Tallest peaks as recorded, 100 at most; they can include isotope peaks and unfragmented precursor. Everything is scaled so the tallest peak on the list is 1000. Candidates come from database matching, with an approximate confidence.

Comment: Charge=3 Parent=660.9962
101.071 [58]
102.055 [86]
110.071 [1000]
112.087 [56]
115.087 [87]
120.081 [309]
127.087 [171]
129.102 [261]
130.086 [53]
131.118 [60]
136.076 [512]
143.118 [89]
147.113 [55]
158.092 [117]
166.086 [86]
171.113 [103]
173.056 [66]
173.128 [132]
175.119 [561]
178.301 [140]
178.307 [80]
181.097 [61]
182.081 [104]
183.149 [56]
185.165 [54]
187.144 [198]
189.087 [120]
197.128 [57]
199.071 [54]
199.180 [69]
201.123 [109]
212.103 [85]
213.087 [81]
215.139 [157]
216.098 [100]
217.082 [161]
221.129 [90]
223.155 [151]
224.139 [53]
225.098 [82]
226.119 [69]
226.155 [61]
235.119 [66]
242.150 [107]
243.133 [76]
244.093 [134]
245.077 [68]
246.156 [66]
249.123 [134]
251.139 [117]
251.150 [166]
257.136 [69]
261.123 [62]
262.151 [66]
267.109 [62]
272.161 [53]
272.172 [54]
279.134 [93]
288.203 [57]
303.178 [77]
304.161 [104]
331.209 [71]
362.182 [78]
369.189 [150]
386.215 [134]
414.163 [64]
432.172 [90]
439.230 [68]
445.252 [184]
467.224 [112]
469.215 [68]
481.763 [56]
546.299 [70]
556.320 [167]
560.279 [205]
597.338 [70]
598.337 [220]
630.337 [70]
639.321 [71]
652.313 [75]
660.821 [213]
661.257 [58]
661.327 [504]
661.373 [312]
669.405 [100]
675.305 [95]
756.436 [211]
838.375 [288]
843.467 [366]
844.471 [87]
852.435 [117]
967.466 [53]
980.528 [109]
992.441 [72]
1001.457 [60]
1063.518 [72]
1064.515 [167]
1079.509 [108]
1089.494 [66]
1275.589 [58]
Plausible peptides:
1. SELHLEEYHSSLGLPNR (prob. 99%)
Formula: C86H133N25O29; Share of listed intensity explained: 33%; Bond coverage: 9 of 16; Measured neutral mass: 1979.967 Da; Specificity: one end was not made by the enzyme; Residues whose order the peaks leave open: S1-E2, L3-H4, L5-Y8, G13-L14, P15-N16
Assigned peaks: 102.06 immonium E | 110.07 immonium H | 112.09 immonium R-17 | 136.08 immonium Y | 158.09 y1-17 | 175.12 y1 | 189.09 a2 | 199.07 b2-18 | 217.08 b2 | 369.19 y3-17 | 386.22 y3 | 439.23 a4 | 467.22 b4 | 481.76 y9-18(2+) | 556.32 y5 | 669.41 y6 | 756.44 y7 | 843.47 y8 | 844.47 y8 iso1 | 980.53 y9 | 1001.46 b8

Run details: The sample was obtained from Scylla paramamosain. Label-free proteomics of mud crab gills to study responses to low (5 ppt) and high (33 ppt) salinity compared with 25 ppt control, after 6 hours and 10 days of exposure. Three individuals per group were sampled. Cleaved with trypsin. Mass spectrometer Orbitrap Fusion Lumos, fragmentation HCD.